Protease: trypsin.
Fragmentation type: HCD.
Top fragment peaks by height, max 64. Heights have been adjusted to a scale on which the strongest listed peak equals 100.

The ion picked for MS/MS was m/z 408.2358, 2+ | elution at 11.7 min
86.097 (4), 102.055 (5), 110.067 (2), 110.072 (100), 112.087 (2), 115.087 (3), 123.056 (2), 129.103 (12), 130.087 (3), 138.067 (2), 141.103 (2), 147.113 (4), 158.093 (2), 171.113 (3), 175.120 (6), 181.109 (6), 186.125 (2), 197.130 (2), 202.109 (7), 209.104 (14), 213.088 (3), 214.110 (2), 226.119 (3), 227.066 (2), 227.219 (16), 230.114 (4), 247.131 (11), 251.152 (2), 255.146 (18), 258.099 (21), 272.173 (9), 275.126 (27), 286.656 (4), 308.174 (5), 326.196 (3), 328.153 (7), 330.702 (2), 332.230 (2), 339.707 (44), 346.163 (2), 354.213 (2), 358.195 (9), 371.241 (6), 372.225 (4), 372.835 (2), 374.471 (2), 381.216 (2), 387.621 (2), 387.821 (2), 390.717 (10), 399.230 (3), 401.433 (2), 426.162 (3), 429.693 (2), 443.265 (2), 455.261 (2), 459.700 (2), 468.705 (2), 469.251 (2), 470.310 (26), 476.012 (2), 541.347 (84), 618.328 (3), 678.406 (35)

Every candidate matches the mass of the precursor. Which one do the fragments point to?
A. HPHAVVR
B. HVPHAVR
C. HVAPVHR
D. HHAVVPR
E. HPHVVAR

Candidate D.

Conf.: 99%
Peak labels: 110.07 imm H | 112.09 imm R-17 | 158.09 y1-17 | 171.11 internal AV | 175.12 y1 | 181.11 internal HA-28 | 197.13 internal VP | 209.10 internal HA | 247.13 a2 | 255.15 y2-17 | 272.17 y2 | 275.13 b2 | 308.17 internal HAV | 328.15 b3-18 | 339.71 y6^2 | 346.16 b3 | 354.21 y3-17 | 371.24 y3 | 399.23 precursor-18^2 | 470.31 y4 | 541.35 y5 | 678.41 y6